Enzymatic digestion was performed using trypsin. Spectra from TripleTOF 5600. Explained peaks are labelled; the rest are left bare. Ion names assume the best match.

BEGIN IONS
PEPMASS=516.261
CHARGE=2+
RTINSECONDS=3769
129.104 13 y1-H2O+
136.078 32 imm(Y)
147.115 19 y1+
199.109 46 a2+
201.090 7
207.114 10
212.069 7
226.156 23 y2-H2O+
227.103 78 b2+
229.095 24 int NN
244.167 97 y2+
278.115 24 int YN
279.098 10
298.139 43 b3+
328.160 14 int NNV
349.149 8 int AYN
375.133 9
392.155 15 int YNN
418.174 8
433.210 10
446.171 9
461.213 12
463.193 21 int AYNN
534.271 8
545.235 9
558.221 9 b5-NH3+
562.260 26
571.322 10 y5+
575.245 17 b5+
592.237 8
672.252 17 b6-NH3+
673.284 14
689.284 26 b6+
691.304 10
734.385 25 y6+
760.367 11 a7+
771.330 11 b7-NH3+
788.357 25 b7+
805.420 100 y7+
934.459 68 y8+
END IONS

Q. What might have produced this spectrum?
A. PEAYNNVPK (prob. 0.99)